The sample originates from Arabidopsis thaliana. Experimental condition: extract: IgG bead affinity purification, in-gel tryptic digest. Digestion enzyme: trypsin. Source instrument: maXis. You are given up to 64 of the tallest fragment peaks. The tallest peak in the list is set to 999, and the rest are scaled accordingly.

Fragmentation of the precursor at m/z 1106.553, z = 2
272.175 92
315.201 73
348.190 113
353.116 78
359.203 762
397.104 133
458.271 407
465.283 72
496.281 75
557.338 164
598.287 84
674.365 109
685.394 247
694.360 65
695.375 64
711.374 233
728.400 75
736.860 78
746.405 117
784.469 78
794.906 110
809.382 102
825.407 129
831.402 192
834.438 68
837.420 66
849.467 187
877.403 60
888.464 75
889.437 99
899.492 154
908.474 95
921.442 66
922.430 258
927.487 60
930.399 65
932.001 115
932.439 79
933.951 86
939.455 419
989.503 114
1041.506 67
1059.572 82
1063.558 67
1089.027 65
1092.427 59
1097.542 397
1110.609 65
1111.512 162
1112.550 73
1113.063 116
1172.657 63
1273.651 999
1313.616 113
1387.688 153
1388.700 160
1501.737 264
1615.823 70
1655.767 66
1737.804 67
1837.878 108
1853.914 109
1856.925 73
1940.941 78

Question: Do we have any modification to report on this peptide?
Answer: No.

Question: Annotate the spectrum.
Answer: 1273.651 [y11] | 359.203 [y3] | 939.455 [b8] | 458.271 [y4] | 1097.542 [parent-H2O++] | 1501.737 [y13] | 922.430 [b8-NH3] | 685.394 [y6] | 711.374 [b6] | 557.338 [y5] | 1388.700 [y12 isotope] | 899.492 [y8] | 1387.688 [y12] | 825.407 [b7] | 989.503 [y17++] | 1313.616 [b11] | 348.190 [b3] | 1853.914 [b16] | 889.437 [y15++] | 272.175 [y2] | 598.287 [b5] | 784.469 [y7] | 1940.941 [b17] | 1737.804 [b15-NH3] | 921.442 [b8-H2O] | 1655.767 [b14] | 694.360 [y12++]

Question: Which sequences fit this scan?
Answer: SFLSYLNNPNYDVQVVSPR
Assignment confidence: confident

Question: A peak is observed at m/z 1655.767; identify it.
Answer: Identity of m/z 1655.767: b14 - the first 14 residues (SFLSYLNNPNYDVQ), charge 1+.

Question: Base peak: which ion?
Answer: Assignment for m/z 1273.651: y11, i.e. the last 11 residues (PNYDVQVVSPR), charge 1+.